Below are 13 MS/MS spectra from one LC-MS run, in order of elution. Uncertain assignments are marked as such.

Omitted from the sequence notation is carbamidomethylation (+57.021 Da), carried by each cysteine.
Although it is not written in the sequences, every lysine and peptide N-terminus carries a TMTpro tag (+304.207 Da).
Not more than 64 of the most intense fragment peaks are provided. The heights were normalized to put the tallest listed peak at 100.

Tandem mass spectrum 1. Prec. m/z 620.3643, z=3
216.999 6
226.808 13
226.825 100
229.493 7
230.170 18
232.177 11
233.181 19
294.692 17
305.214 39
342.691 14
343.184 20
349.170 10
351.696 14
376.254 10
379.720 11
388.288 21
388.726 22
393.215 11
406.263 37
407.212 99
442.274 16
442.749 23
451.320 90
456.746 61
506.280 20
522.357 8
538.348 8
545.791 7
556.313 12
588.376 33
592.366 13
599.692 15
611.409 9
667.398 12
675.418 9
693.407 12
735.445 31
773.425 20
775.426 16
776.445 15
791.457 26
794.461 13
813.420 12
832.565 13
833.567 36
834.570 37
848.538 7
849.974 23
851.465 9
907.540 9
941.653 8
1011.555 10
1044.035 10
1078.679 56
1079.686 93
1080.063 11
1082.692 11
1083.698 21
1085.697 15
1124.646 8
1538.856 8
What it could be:
1. HNQQ[+0.9840]VVLFHK, 0.55
2. HNQ[+0.9840]QVVLFHK, 0.40
Observed mass: 1858.071 Da
Peak annotations, assuming the first:
y2^2	294.69
whole tag	305.21
b3^2	342.69
b4^2	407.21
b1	442.27
y1	451.32
b5^2	456.75
b6^2	506.28
b2	556.31
y2	588.38
y3	735.45
b4	813.42
y4	848.54
b6	1011.56
b7	1124.65

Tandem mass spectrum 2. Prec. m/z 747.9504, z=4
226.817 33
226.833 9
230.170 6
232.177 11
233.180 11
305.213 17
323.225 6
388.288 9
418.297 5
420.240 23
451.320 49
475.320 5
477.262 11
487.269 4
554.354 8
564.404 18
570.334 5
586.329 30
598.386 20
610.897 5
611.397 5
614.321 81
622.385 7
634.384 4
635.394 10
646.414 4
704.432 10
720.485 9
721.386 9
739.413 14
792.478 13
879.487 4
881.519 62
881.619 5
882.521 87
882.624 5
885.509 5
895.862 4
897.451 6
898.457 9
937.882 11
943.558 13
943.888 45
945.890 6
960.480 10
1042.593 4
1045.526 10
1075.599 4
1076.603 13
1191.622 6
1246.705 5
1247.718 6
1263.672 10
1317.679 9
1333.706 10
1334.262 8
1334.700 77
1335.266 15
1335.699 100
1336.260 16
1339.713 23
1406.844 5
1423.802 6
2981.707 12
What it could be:
1. LKQELAN[+0.9840]GTLKQENGK, 0.65
Observed mass: 2987.772 Da
Peak annotations:
whole tag	305.21
b1	418.30
y1	451.32
b4^2	554.35
b5^2	610.90
b5^2 iso1	611.40
y3	622.39
b6^2	646.41
y7-NH3^2	704.43
y5	879.49
b7	1406.84

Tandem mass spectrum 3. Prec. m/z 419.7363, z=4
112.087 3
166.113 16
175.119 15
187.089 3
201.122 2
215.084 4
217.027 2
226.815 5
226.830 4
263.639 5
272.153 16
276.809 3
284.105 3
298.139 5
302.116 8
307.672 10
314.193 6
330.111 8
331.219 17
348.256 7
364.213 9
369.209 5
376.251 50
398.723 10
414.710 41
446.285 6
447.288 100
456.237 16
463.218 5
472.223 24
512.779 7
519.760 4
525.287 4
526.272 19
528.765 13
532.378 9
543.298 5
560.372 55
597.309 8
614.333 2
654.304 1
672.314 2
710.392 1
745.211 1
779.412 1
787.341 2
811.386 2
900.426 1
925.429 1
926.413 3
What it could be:
1. AALIDCLAPDRR via the M+1 peak, 0.99
Modified residues: only the fixed ones
Theoretical neutral mass: 1673.9208 Da
Cleavages seen: 8 of 11
Observed mass: 1674.916 Da (M+1 peak)
Peak annotations:
R-NH3 immonium	112.09
y2^2	166.11
y1	175.12
y4-NH3^2	263.64
y4^2	272.15
y5^2	307.67
y2-NH3	314.19
y2	331.22
a1	348.26
y6^2	364.21
b1	376.25
b2	447.29
y4-H2O	525.29
y4-NH3	526.27
a3	532.38
y4	543.30
b3	560.37
y5-NH3	597.31
y5	614.33
y6-NH3	710.39

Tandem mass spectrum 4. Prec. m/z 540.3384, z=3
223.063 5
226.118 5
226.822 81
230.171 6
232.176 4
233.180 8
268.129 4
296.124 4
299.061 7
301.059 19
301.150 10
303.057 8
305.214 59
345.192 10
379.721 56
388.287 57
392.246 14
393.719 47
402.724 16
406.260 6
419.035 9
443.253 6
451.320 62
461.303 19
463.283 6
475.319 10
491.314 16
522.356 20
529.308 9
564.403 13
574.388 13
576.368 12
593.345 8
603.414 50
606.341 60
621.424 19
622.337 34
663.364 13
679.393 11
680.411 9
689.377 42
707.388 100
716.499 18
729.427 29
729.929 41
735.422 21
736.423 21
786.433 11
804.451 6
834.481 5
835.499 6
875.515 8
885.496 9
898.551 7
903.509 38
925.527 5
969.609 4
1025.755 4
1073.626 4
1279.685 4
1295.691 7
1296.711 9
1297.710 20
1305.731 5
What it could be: unknown
Observed mass: 1617.993 Da

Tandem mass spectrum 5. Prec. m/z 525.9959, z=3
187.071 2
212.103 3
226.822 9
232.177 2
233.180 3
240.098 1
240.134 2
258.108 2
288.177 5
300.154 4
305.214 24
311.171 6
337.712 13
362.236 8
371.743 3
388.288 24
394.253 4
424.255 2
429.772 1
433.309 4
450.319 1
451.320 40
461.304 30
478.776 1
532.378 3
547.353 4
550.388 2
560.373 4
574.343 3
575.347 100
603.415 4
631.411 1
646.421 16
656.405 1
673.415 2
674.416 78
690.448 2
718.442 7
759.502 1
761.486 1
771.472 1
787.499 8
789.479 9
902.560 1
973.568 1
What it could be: not identified
Observed mass: 1574.966 Da

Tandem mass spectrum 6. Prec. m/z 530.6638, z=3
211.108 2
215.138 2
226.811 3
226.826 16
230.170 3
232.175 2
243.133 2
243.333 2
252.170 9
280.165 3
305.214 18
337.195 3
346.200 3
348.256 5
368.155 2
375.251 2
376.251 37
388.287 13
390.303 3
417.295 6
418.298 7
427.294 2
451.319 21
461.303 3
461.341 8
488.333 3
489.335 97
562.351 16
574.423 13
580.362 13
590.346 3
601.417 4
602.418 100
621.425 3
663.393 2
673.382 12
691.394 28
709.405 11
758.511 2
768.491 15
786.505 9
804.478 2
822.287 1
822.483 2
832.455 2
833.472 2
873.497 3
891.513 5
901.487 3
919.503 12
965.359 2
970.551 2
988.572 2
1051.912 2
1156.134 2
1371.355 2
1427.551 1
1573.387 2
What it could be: no confident match
Observed mass: 1588.970 Da

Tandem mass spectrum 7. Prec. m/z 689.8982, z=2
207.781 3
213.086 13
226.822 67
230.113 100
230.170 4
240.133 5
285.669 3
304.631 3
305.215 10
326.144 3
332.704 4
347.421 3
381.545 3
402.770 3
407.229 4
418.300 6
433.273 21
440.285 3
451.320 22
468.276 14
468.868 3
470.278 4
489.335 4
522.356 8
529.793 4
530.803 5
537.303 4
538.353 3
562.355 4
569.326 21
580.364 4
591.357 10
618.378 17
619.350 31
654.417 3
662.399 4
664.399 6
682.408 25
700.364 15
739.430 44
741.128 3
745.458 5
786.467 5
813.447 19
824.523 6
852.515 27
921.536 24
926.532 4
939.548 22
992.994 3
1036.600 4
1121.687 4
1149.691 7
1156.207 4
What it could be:
1. YTIGISPIPN, 0.99
Modified residues: only the fixed ones
Theoretical neutral mass: 1377.7829 Da
Cleavages seen: 8 of 9
Observed mass: 1377.782 Da
Peak annotations:
y2-NH3	213.09
y2	230.11
whole tag	305.22
a1	440.29
b1	468.28
b2	569.33
a3	654.42
b3-H2O	664.40
b3	682.41
b4	739.43
a5	824.52
b5	852.52
b6-H2O	921.54
b6	939.55
b7	1036.60
a8	1121.69
b8	1149.69

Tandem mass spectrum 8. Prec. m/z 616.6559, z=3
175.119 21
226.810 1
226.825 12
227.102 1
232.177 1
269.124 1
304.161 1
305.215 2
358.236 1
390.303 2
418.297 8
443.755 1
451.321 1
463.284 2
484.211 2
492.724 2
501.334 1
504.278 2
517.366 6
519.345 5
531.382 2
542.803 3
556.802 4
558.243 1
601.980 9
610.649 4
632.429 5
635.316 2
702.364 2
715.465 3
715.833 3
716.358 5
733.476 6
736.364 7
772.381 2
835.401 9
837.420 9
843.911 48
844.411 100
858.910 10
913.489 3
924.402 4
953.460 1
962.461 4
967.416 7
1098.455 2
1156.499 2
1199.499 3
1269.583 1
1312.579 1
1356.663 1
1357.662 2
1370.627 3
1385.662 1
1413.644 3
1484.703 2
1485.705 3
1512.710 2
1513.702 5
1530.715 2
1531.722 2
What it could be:
1. LTLTMPETMSIER with a sodium ion in place of a proton (+21.982 Da) (unlocalised), 0.90
Observed mass: 1846.946 Da
Peak annotations:
y1	175.12
y2	304.16
whole tag	305.22
a1	390.30
b1	418.30
y8-NH3^2	484.21
y8^2	492.72
b2-H2O	501.33
y4	504.28
b2	519.35
y9^2	558.24
precursor-H2O^3	610.65
b3	632.43
y5	635.32
b4-H2O	715.47
y12^2	715.83
b4	733.48
y6	736.36
y8-NH3	967.42
y9-NH3	1098.46
y10-NH3	1199.50
y11-NH3	1312.58
y12-NH3	1413.64

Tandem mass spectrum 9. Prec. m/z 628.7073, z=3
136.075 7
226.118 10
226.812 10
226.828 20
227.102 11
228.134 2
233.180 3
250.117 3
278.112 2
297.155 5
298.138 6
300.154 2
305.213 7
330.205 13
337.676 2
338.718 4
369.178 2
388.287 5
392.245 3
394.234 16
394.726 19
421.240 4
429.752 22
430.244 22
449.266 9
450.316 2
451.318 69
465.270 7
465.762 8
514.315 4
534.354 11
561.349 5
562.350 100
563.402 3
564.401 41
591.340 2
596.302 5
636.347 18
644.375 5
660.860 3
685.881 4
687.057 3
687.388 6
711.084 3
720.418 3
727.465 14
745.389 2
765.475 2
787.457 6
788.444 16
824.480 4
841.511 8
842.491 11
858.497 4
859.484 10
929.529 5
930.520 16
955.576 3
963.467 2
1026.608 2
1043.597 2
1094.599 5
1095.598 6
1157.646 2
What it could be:
1. SGLPQ[+0.9840]AALNYIK, 0.50
2. SGLPQAALN[+0.9840]YIK, 0.45
Observed mass: 1883.100 Da
Peak annotations, assuming the first:
Y immonium	136.08
PQ[+0.9840] internal	227.10
LN internal	228.13
NY-CO internal	250.12
NY internal	278.11
PQ[+0.9840]A internal	298.14
whole tag	305.21
PQ[+0.9840]AA internal	369.18
b1	392.25
b2	449.27
y1	451.32
a3	534.35
b3	562.35
y2	564.40
PQ[+0.9840]AALN internal	596.30
y3	727.47
b5	788.44
y4-NH3	824.48
y4	841.51
b6	859.48
b7	930.52
b8	1043.60
b9	1157.65

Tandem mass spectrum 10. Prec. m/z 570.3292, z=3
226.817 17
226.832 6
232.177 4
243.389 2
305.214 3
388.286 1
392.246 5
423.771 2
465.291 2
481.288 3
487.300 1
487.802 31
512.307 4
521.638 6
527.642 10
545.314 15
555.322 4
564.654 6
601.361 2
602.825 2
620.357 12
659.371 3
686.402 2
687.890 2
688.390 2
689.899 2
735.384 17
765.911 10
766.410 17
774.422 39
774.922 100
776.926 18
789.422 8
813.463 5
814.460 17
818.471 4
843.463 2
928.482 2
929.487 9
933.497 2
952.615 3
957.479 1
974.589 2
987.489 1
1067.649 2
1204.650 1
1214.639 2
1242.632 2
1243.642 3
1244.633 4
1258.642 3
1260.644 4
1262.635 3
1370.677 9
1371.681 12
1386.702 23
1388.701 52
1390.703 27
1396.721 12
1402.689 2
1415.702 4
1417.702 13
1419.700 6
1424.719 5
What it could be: unknown
Observed mass: 1707.966 Da

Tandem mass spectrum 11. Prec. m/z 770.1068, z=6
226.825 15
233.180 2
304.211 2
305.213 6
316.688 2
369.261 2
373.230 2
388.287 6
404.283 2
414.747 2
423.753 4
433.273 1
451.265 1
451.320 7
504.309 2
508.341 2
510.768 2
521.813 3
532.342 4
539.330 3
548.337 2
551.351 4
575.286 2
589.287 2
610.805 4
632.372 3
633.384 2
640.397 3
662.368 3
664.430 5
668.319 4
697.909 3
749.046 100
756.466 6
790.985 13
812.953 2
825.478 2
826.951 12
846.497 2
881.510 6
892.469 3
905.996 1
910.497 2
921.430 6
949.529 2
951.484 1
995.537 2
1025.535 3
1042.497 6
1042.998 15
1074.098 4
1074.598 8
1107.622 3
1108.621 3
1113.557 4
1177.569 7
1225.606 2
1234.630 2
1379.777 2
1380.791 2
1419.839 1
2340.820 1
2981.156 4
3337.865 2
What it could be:
1. GAVTVDKDEEPFNTNFDKIPGLKPAFDK via the M+2 peak, 0.90
Modified residues: only the fixed ones
Theoretical neutral mass: 4612.5860 Da
Cleavages seen: 9 of 27
Observed mass: 4614.597 Da (M+2 peak)
Peak annotations:
whole tag	305.21
b2	433.27
y1	451.32
b3	532.34
y2-H2O	548.34
b4	633.38
b7^2	640.40
b8^2	697.91
y9^2	790.99
b10^2	826.95
y5	881.51

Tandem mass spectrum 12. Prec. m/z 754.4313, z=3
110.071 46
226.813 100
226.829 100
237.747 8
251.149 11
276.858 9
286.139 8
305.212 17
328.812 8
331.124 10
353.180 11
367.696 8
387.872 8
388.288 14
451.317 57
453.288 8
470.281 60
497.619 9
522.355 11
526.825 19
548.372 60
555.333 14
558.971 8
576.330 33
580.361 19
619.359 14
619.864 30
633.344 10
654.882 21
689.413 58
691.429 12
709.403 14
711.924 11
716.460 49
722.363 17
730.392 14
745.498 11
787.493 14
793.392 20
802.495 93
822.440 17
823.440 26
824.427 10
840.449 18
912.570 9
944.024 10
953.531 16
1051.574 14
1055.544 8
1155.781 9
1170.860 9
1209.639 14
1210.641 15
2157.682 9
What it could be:
1. AAEIIHIGQAIMEQ[+0.9840]K, 0.99
Modified residues: deamidation on Q14
Theoretical neutral mass: 2260.2746 Da
Cleavages seen: 12 of 14
Observed mass: 2260.272 Da
Peak annotations:
H immonium	110.07
IH internal	251.15
whole tag	305.21
y1	451.32
b6^2	470.28
b7^2	526.83
b8^2	555.33
b3	576.33
y2	580.36
b9^2	619.36
b10^2	654.88
b4	689.41
y3	709.40
y10^2	730.39
b5	802.50
y4-H2O	822.44
y4	840.45
y5	953.53
y8	1209.64
y8 iso1	1210.64

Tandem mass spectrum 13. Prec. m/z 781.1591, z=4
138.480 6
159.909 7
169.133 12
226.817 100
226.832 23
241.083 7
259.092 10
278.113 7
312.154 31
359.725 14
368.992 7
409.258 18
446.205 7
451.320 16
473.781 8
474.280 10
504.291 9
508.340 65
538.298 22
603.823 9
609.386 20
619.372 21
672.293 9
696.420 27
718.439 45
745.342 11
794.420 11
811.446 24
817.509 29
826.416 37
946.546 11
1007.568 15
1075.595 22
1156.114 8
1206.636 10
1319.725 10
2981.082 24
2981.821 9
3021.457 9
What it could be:
1. VNTVVEEMLM[+15.9949]NAIYDAPVDSTGK via the M+1 peak, 0.99
Modified residues: oxidation on M10
Theoretical neutral mass: 3119.6016 Da
Cleavages seen: 13 of 22
Observed mass: 3120.607 Da (M+1 peak)
Peak annotations:
EE-H2O internal	241.08
EE internal	259.09
PVD internal	312.15
LM[+15.9949]NA internal	446.21
y1	451.32
y7^2	504.29
y2	508.34
y3	609.39
b3	619.37
y4	696.42
b4	718.44
y5-NH3	794.42
y5	811.45
b5	817.51
b6	946.55
y7	1007.57
b7	1075.60
b8	1206.64
b9	1319.73

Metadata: Proteins were subjected to digestion with trypsin. Spectra were acquired on Orbitrap Fusion Lumos.